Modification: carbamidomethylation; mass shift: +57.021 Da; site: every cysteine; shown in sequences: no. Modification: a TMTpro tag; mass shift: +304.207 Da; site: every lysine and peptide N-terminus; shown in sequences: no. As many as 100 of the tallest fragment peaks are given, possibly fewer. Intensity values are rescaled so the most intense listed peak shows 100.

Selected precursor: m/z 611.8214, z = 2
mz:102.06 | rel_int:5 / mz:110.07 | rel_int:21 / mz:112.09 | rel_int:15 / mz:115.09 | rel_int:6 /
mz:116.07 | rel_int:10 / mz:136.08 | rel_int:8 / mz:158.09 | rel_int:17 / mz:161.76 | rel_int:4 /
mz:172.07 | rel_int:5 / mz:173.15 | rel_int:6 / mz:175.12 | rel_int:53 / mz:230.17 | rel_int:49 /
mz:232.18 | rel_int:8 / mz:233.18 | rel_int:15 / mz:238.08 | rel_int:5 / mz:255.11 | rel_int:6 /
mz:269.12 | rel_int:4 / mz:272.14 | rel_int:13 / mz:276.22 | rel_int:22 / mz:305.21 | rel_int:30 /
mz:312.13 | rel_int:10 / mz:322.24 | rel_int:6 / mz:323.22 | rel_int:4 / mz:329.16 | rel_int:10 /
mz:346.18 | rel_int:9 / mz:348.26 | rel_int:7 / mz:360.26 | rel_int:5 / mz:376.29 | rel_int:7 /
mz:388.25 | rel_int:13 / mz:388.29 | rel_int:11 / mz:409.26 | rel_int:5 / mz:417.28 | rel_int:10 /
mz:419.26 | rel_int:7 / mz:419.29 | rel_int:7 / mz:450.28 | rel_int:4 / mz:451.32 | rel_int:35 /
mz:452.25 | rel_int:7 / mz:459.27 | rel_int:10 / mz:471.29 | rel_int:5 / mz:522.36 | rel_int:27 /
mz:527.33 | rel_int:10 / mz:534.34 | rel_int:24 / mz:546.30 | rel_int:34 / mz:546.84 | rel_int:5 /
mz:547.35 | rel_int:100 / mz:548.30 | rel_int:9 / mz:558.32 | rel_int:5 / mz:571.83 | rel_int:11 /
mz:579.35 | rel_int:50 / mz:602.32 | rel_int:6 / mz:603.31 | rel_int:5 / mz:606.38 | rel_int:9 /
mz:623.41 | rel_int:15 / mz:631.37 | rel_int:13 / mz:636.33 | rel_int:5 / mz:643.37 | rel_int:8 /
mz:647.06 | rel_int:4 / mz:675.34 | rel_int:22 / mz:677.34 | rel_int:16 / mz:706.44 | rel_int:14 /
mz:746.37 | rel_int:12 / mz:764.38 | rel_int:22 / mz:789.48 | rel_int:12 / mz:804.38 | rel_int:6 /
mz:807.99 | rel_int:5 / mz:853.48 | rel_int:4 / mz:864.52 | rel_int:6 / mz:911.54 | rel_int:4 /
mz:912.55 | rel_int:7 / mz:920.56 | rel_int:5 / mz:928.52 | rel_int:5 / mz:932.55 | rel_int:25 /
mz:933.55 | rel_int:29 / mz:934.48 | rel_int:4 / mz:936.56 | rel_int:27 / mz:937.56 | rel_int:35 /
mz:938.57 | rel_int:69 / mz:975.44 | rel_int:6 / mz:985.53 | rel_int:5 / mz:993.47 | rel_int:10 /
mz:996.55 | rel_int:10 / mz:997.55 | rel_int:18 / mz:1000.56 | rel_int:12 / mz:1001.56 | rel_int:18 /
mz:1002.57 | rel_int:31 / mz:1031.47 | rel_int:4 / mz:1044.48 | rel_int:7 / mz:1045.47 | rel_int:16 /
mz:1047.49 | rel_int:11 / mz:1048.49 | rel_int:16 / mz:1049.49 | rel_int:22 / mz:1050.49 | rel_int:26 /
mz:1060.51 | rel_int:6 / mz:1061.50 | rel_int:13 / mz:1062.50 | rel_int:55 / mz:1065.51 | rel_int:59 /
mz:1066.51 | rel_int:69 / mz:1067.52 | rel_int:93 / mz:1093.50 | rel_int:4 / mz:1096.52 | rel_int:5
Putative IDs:
* NEESLGNR (almost certain, 99%)
Chemical formula: C43[13C]7H84N14[15N]2O19; Bonds covered: 7 of 7; Protein match: Eukaryotic translation initiation factor 4B (EIF4B, P23588); Position in protein: 157-164; Taxon: Homo sapiens; Specificity: one end was not made by the enzyme; Residues the ladder does not order: none
Labelled peaks:
  175.12 y1
  346.18 y3
  459.27 y4
  546.30 y5
  675.34 y6
  804.38 y7
  419.26 b1
  548.30 b2
  677.34 b3
  764.38 b4
  934.48 b6
  158.09 y1-NH3
  272.14 y2-NH3
  329.16 y3-NH3
  746.37 b4-H2O
  603.31 prec-NH3 2+
  102.06 imm. E
  112.09 imm. R-NH3
  305.21 tag ion

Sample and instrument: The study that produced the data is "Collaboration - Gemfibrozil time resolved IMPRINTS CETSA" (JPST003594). Source species: Homo sapiens. Conditions of this sample: strain: PC3; fraction: 17. The proteins were cleaved with trypsin. Precursors were fragmented using HCD; instrument: Q Exactive.